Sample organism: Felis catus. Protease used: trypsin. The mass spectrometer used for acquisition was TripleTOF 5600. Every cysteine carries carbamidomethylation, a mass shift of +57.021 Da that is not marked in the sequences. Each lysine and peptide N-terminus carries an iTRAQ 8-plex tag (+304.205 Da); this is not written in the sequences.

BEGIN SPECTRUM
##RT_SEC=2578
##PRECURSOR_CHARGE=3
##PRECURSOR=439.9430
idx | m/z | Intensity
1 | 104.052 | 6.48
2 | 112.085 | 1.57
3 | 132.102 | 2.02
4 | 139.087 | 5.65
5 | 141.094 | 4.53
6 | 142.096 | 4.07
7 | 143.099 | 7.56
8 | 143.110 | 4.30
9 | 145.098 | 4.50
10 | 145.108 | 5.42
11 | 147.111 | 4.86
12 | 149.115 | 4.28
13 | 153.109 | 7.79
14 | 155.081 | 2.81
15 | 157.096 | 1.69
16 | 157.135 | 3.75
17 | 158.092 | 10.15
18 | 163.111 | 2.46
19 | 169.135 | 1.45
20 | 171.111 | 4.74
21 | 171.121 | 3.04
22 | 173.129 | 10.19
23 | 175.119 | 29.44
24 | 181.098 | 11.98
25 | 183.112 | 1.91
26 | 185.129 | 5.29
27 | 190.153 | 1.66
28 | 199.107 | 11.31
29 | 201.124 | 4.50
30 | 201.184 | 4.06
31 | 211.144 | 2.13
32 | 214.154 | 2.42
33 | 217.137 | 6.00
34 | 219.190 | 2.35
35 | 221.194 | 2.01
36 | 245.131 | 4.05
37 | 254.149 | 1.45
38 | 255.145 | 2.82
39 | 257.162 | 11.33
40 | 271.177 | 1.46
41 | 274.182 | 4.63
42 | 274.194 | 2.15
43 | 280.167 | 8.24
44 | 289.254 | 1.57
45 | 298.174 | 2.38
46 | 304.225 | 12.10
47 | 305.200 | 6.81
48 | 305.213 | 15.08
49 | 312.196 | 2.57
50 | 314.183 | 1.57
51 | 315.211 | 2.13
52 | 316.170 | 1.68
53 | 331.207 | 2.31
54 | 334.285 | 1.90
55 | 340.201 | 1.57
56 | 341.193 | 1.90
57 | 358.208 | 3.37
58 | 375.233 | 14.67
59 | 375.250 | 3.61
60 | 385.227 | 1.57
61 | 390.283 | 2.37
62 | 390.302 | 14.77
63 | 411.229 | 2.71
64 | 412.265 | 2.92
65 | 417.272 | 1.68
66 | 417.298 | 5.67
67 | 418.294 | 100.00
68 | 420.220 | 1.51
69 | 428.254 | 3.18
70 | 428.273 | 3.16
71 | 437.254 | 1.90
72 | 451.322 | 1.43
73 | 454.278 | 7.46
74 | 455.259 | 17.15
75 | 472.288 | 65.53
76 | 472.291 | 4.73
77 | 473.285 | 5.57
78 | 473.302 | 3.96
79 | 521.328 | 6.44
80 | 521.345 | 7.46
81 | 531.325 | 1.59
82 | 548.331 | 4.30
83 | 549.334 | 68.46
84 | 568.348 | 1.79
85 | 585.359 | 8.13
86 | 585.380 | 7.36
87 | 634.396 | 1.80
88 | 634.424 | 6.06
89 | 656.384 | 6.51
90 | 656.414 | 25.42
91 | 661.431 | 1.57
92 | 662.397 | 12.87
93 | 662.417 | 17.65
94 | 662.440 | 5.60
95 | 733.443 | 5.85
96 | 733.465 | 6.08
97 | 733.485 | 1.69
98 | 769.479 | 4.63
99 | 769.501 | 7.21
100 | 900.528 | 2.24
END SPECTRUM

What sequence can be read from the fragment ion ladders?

With a charge of 3+, the precursor at m/z 439.9430 amounts to 1316.807 Da as a neutral molecule.

The y ladder begins at 19.018 (water plus a proton) and is read from the C-terminus:
y1 175.119: +156.101 = R
y2 274.182: +99.063 = V
y3 375.233: +101.051 = T
y4 472.288: +97.055 = P
y5 585.380: +113.092 = L/I
y6 656.414: +71.034 = A
y7 769.501: +113.087 = L/I
y8 900.528: +131.027 = M
From the last y ion to the whole peptide (MH+): 417.29 = L/I with the terminal +304.21

b ladder (N-terminus first), start = proton (1.007):
b1 418.294: +417.287 = L/I with the terminal +304.21
b2 549.334: +131.040 = M
b3 662.417: +113.083 = L/I
b4 733.465: +71.048 = A

With a calculated mass of 1316.816 Da, IMLALPTVR is the matched peptide. The steps do not tell L from I, so the letters chosen there are not shown by the ladders.

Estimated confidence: 99%
Fragment matches: 418.29 is b1, 549.33 is b2, 472.29 is y4, 175.12 is y1, 656.41 is y6, 662.42 is b3, 455.26 is y4-NH3, 305.21 is whole tag, 390.30 is a1, 375.23 is y3, 181.10 is int(PT-H2O), 257.16 is y2-NH3, 199.11 is int(PT), 173.13 is int(TV-CO), 158.09 is y1-NH3, 280.17 is int(PTV-H2O), 454.28 is y4-H2O, 521.35 is a2, 585.38 is y5, 769.50 is y7, 104.05 is immonium M, 733.47 is b4, 634.42 is a3, 217.14 is int(ML-CO), 185.13 is int(LA), 171.11 is int(PT-CO), 274.18 is y2, 201.12 is int(TV), 245.13 is int(ML), 358.21 is y3-NH3, 298.17 is int(PTV), 900.53 is y8, 211.14 is int(LP), 183.11 is int(TV-H2O), 568.35 is y5-NH3, 316.17 is int(MLA), 531.33 is b2-H2O